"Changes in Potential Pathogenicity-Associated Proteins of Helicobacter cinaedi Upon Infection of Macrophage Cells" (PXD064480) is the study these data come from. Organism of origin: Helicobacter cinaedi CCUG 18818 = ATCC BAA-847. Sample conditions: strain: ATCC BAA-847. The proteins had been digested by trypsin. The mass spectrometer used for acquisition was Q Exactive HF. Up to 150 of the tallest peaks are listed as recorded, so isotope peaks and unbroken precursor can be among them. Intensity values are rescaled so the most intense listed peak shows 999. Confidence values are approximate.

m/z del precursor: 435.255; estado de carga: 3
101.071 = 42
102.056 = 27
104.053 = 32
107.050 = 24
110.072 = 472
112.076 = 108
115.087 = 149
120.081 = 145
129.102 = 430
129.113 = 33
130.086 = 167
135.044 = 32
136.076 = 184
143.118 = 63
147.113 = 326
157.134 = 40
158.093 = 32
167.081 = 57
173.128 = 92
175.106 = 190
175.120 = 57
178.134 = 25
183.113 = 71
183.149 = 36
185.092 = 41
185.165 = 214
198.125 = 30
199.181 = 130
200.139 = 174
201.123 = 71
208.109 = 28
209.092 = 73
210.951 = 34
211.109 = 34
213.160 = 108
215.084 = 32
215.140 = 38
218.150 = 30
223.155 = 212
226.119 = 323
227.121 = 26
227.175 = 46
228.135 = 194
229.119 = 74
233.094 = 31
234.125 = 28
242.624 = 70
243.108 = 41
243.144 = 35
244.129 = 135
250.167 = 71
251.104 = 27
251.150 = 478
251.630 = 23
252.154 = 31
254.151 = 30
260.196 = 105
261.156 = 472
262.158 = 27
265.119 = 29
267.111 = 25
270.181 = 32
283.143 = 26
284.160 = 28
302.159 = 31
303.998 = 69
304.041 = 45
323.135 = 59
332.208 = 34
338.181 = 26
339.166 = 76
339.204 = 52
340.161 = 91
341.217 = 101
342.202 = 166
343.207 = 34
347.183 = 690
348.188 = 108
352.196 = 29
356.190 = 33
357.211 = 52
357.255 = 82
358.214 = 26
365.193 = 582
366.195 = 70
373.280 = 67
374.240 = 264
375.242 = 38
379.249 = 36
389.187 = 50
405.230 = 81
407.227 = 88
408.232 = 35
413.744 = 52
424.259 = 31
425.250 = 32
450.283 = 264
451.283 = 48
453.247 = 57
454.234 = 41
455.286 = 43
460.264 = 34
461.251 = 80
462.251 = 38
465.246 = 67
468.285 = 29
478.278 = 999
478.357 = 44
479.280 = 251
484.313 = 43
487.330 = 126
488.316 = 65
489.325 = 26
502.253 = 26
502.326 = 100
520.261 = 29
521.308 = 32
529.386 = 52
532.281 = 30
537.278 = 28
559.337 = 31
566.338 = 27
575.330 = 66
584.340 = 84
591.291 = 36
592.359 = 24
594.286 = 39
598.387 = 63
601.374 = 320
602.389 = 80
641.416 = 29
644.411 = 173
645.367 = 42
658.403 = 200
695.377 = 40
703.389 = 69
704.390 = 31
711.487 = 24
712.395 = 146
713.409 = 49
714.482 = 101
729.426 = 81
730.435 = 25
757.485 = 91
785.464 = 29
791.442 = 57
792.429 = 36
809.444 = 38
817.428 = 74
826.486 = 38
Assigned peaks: 101.071 [Q immonium], 110.072 [H immonium], 129.102 [y1-H2O], 130.086 [y1-NH3], 147.113 [y1], 198.125 [int PQ-CO], 199.181 [int LI-CO], 200.139 [int LN-CO], 223.155 [a2], 226.119 [int PQ], 227.121 [int PQ 13C], 227.175 [int LI], 228.135 [int LN], 243.108 [int QN], 243.144 [y2-H2O], 244.129 [y2-NH3], 251.150 [b2], 252.154 [b2 13C], 261.156 [y2], 262.158 [y2 13C], 339.204 [int LPQ], 340.161 [int PQN], 341.217 [int LNL], 347.183 [b3-H2O], 348.188 [b3-H2O 13C], 352.196 [b6²⁺], 357.211 [y3-NH3], 358.214 [y3-NH3 13C], 365.193 [b3], 366.195 [b3 13C], 374.240 [y3], 375.242 [y3 13C], 405.230 [y7-NH3²⁺], 413.744 [y7²⁺], 450.283 [a4], 451.283 [a4 13C], 453.247 [int NLPQ], 460.264 [b4-H2O], 461.251 [b4-NH3], 462.251 [b4-NH3 13C], 478.278 [b4], 479.280 [b4 13C], 487.330 [y4], 575.330 [b5], 584.340 [y5-NH3], 601.374 [y5], 703.389 [b6], 704.390 [b6 13C], 712.395 [y6-NH3], 729.426 [y6], 730.435 [y6 13C], 809.444 [y7-NH3], 817.428 [b7], 826.486 [y7]
Assignment: HLNLPQNLINK (99%)
Modifications: none
Formula: C58H98N18O16
Calculated monoisotopic mass: 1302.7408 Da
Share of listed intensity explained: 62%
Bond coverage: 9 of 10
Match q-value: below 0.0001
Source protein: NH(3)-dependent NAD(+) synthetase (nadE, A0AAI8MLW0)
Position in protein: 178-188
Species: Helicobacter cinaedi